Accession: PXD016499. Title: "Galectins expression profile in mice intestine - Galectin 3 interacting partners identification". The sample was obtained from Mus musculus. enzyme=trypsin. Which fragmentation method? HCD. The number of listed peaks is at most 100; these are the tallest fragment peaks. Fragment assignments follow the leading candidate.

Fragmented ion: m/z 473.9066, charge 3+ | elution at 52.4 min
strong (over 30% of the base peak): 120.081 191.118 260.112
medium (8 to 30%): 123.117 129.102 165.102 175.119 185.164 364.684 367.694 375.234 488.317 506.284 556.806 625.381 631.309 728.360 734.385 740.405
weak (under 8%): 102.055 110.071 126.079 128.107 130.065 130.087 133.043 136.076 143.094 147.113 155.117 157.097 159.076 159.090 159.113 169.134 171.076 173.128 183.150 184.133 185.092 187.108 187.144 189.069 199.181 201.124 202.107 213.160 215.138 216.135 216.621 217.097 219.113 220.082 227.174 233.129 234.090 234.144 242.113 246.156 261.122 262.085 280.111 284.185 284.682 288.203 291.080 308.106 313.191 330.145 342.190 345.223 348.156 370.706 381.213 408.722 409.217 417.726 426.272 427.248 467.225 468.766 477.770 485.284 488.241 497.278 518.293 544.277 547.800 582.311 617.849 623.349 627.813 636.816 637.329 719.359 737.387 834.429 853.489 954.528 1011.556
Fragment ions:
110.071 imm H
120.081 imm F
133.043 imm C(cam)
175.119 y1
280.111 a2
288.203 y2
308.106 b2
313.191 y5(2+)
370.706 y6(2+)
375.234 y3
427.248 y7(2+)
467.225 int. TLDH
468.766 y8-H2O(2+)
477.770 y8(2+)
488.317 y4
497.278 y9-H2O(2+)
506.284 y9(2+)
547.800 y10-H2O(2+)
556.806 y10(2+)
625.381 y5
627.813 y11-H2O(2+)
636.816 y11(2+)
740.405 y6
853.489 y7
954.528 y8
1011.556 y9
Hits:
- FC[+57.0215]TGTLDHISIR [99%]
PTMs: carbamidomethylation on C2
Molecular formula: C61H98N18O19S
Error: +0.2 ppm
Matched intensity: 38%
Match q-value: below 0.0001
Organism: Mus musculus
Residues whose order the peaks leave open: none
Likely also present: AFPSYFSK (2+), giving y1 147.113, b2 219.113, y2 234.144, y3 381.213, y4 544.277, y5 631.309, y6 728.360